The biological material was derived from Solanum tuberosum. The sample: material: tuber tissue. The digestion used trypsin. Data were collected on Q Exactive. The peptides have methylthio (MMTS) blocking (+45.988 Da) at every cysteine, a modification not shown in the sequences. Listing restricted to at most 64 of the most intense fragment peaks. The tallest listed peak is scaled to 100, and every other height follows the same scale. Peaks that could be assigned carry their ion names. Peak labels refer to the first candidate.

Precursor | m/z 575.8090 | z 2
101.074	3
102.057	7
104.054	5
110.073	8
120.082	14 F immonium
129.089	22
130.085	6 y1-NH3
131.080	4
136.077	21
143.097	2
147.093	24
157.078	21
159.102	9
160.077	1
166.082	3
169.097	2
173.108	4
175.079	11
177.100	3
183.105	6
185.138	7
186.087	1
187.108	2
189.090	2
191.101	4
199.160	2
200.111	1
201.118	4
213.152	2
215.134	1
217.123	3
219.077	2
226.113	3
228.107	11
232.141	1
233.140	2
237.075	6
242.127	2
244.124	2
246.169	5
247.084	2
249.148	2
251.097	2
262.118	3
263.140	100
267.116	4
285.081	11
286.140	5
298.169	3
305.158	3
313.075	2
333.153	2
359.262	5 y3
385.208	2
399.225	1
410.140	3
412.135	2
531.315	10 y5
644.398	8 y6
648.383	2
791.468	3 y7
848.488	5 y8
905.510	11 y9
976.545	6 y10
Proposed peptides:
#1 SSAGGFLGDLVK, 99%
Modifications: none; Bond coverage: 7 of 11; Measured neutral mass: 1149.603 Da; Order taken from the database: G8-D9, L10-K12